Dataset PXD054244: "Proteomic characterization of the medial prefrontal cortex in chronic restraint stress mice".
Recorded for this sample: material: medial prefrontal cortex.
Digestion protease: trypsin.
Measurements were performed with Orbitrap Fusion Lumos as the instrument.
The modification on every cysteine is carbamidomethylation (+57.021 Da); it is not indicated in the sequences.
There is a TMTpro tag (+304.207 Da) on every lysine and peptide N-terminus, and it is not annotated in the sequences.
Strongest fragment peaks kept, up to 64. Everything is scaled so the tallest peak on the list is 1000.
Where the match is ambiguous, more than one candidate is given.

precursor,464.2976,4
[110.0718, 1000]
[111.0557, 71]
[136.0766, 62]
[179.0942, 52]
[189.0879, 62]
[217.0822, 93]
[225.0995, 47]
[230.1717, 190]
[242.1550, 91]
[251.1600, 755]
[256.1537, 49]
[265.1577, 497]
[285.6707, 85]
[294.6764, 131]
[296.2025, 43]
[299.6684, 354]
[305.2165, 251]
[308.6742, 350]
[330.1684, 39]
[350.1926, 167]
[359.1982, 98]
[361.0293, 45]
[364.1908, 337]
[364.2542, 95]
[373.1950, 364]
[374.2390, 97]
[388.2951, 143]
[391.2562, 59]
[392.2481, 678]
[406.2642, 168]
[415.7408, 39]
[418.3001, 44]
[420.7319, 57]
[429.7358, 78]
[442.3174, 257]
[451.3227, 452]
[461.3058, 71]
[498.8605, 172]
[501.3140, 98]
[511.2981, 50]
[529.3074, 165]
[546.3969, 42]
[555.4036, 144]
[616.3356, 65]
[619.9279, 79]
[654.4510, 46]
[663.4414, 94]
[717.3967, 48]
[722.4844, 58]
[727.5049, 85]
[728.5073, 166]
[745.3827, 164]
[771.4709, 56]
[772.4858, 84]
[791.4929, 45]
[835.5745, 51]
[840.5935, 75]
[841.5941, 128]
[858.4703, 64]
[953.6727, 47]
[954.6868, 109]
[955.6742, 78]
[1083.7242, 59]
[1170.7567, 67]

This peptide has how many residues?
It contains 8 residues.

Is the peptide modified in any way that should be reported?
None.

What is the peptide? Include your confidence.
SHSELLKK
Posterior probability: 99%
Not ruled out: nothing close

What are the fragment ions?
110.07 -> imm. H, 189.09 -> int. SE-CO, 217.08 -> int. SE, 225.10 -> int. HS, 256.15 -> b2-H2O++, 265.16 -> b2++, 299.67 -> b3-H2O++, 305.22 -> tag ion, 308.67 -> b3++, 330.17 -> int. SEL, 364.19 -> b4-H2O++, 364.25 -> a1, 373.20 -> b4++, 392.25 -> b1, 420.73 -> b5-H2O++, 429.74 -> b5++, 442.32 -> y2++, 451.32 -> y1, 498.86 -> y3++, 501.31 -> a2, 511.30 -> b2-H2O, 529.31 -> b2, 546.40 -> int. LK, 555.40 -> y4++, 616.34 -> b3, 619.93 -> y5++, 663.44 -> y6++, 745.38 -> b4, 858.47 -> b5

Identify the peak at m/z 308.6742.
m/z 308.6742 is due to b3++, that is, the first 3 residues (SHS), charge 2+.

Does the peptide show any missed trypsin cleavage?
The missed-cleavage count is 1, with no cut after K7.

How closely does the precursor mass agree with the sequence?
Against the calculated m/z of 464.2962, the error is +3.1 ppm.